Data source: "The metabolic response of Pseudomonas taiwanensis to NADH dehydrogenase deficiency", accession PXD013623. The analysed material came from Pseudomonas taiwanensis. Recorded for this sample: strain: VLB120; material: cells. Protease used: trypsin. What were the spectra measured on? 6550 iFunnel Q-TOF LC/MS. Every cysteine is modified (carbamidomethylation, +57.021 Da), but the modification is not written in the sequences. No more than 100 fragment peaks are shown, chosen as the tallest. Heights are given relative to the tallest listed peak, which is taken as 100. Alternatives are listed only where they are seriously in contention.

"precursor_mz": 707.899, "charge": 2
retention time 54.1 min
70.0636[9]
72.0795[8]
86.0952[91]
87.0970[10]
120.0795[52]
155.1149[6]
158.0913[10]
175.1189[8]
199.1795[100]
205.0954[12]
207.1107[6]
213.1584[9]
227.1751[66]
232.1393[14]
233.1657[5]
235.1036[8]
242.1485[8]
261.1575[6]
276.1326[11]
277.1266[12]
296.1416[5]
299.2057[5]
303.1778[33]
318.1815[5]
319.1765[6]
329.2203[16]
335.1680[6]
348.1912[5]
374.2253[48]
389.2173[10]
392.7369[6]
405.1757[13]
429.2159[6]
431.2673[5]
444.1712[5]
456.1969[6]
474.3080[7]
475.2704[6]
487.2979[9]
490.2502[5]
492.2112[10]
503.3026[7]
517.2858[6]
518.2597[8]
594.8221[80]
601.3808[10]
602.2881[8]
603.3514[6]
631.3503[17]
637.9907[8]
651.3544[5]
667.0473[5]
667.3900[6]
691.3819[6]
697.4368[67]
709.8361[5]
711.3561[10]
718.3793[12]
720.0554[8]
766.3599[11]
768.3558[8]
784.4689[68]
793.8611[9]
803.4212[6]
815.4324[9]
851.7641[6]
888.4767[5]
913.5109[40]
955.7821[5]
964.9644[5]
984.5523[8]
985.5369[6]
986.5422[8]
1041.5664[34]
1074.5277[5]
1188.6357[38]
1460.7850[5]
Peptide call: LLFGAESPLLAAGR (confidence 50%); or LIFGAESPLLAAGR (confidence 50%)
I/L variants: identical fragment masses.
Interpreted peaks under the best match: 70.0636 = P immonium, 86.0952 = L/I immonium, 87.0970 = L/I immonium M+1, 120.0795 = F immonium, 158.0913 = y1-NH3, 175.1189 = y1, 199.1795 = a2, 205.0954 = FG internal, 227.1751 = b2, 232.1393 = y2, 233.1657 = LF-CO internal, 261.1575 = LF internal, 276.1326 = FGA internal, 303.1778 = y3, 318.1815 = LFG internal, 389.2173 = LFGA internal, 392.7369 = y8++, 405.1757 = FGAE internal, 431.2673 = b4, 487.2979 = y5, 594.8221 = y12++, 603.3514 = a6, 631.3503 = b6, 697.4368 = y7, 718.3793 = b7, 784.4689 = y8, 815.4324 = b8, 913.5109 = y9, 984.5523 = y10, 1041.5664 = y11, 1188.6357 = y12